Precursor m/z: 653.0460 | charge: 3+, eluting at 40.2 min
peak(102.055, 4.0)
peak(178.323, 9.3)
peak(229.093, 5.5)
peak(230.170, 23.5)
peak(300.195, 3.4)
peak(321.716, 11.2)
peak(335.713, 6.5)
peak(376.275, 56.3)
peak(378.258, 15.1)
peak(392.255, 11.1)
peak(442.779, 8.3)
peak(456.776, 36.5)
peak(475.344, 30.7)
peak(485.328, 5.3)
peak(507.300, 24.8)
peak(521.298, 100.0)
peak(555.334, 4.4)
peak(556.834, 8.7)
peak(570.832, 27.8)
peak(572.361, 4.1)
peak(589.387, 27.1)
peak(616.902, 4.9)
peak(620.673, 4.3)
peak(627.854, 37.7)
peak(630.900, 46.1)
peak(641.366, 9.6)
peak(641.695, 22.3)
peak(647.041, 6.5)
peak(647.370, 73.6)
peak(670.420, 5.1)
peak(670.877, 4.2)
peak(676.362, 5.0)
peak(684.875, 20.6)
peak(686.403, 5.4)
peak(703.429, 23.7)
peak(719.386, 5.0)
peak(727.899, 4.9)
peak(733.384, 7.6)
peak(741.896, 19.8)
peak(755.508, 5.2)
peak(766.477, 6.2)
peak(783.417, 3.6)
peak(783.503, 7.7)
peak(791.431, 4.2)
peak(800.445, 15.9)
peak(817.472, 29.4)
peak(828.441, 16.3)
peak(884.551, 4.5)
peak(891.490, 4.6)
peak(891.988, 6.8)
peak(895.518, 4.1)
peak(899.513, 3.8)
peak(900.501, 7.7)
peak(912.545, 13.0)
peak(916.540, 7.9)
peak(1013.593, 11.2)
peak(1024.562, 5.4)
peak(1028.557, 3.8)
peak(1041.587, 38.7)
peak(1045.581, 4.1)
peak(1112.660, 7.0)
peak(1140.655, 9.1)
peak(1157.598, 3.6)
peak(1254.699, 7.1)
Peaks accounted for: 376.275: y1, 475.344: y2, 589.387: y3, 703.429: y4, 817.472: y5, 916.540: y6, 1045.581: y7, 300.195: b3++, 670.420: b4, 335.713: b4++, 783.503: b5, 392.255: b5++, 912.545: b6, 456.776: b6++, 1041.587: b7, 521.298: b7++, 1140.655: b8, 570.832: b8++, 1254.699: b9, 627.854: b9++, 684.875: b10++, 741.896: b11++, 791.431: b12++, 572.361: y3-NH3, 686.403: y4-NH3, 800.445: y5-NH3, 899.513: y6-NH3, 1028.557: y7-NH3, 1157.598: y8-NH3, 670.877: y10-H2O++, 727.899: y11-H2O++, 766.477: b5-NH3, 895.518: b6-NH3, 1024.562: b7-NH3, 676.362: b10-NH3++, 733.384: b11-NH3++, 755.508: a5, 884.551: a6, 1013.593: a7, 1112.660: a8, 647.041: p-H2O+++, 647.370: p-NH3+++, 229.093: internal NN, 102.055: immonium E, 230.170: cleaved tag
Proposed peptides:
- [TMT6plex]-RVNAIEEVNNNVK[TMT6plex], probability 0.99
Theoretical neutral mass: 1956.1158 Da; Bond coverage: 10 of 12; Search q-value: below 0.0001

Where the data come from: The sample was obtained from Mus musculus. Sample details: strain: C57BL/6J; material: quadriceps muscle; extract: TiO2 phosphopeptide enrichment (acetyl-lysine flow-through); sex: female; mixed groups: young, aged, aged + Corylin, pooled reference. Proteolysis: trypsin. Measurements were performed with Orbitrap Fusion Lumos as the instrument.